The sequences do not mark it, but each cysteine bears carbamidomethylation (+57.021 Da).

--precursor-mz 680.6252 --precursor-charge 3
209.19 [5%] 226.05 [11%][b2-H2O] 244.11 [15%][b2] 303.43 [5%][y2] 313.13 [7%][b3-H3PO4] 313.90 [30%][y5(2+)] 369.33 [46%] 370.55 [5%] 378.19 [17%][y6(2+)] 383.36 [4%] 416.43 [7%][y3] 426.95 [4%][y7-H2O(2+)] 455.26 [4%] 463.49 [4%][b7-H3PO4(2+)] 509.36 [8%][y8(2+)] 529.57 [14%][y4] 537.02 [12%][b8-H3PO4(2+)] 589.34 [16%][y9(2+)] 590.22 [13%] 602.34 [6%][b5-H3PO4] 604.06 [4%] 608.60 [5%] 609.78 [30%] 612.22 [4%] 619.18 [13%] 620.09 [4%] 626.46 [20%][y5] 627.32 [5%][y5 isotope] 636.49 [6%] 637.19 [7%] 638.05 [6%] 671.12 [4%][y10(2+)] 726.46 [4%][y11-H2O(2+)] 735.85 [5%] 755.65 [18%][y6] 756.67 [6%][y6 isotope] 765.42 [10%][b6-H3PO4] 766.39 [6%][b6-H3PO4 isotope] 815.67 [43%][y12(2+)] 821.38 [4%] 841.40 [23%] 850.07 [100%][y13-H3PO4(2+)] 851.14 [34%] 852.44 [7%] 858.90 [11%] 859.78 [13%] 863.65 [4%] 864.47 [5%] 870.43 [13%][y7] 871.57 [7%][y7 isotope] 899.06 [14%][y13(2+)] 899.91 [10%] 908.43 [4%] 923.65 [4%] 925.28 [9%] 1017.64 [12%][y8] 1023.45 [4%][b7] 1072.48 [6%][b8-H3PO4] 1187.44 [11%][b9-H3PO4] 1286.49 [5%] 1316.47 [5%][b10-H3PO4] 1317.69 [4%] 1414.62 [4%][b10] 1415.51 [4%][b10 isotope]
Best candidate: DKS(ph)CEYCFDEPLLKR
How sure: near certain
PTMs: phosphorylation on S3
Elemental formula: C84H131N22O31PS2
Theoretical neutral mass: 2038.8530 Da
Precursor error: +0.4 ppm
Organism: Homo sapiens
Measured neutral mass: 2038.854 Da
Order taken from the database: D1-K2, C4-E5, K14-R15

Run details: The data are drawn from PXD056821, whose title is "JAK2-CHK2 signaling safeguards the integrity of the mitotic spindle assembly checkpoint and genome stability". The biological source of the sample is Homo sapiens. Recorded for this sample: strain: HEK293T; material: anti-myc immunoprecipitate from cell lysate; treatment: untreated; medium: DMEM with 10% fetal bovine serum; extract: anti-myc immunoprecipitation. Acquisition was done on LTQ Orbitrap Elite. Fragments were measured at unit resolution, so match them within 0.5 m/z.